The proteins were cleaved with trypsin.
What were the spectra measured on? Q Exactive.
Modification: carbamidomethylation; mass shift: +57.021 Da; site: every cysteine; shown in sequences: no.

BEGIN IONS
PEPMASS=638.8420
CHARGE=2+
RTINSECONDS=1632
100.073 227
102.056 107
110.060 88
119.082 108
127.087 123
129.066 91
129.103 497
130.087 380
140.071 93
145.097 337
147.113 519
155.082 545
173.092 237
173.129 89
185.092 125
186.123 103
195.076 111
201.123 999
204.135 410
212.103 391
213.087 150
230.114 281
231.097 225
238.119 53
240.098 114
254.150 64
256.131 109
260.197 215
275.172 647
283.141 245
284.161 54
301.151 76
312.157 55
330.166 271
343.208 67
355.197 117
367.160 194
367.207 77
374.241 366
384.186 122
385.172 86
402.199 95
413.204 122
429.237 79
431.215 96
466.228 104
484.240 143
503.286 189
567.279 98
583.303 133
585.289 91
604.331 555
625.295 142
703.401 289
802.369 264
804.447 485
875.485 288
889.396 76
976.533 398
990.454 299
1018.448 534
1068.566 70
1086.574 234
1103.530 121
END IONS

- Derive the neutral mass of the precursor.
  In daltons, 1275.669, from (m/z − 1.00728) × 2.

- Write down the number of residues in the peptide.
  13 residues in total.

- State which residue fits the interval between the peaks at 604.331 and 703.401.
  It works out to 99.070, which fits valine (V) (residue mass 99.068).

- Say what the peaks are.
  y1 147.113
y2 204.135
y3 275.172
y4 374.241
y5 503.286
y6 604.331
y7 703.401
y8 804.447
y9 875.485
y10 976.533
b2 173.092
b3 301.151
b4 402.199
y1-H2O 129.103
y1-NH3 130.087
y2-H2O 186.123
y9-H2O^2 429.237
y11-H2O 1086.574
b2-H2O 155.082
b3-H2O 283.141
b4-H2O 384.186
b4-NH3 385.172
a2 145.097
internal AG 129.066
internal TV-CO 173.129
internal TV 201.123
internal TQ-H2O 212.103
internal TE-H2O 213.087
internal TQ 230.114
internal TE 231.097
internal VTE-H2O 312.157
internal VTE 330.166
internal TVTE 431.215
Imm-E 102.056

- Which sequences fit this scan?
  ATQTATVTEVAGK, probability 0.99

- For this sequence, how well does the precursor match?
  Computed m/z 638.8408, giving +1.9 ppm error.

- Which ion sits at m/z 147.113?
  That peak, m/z 147.113, is y1: the last residue (K), charge 1+.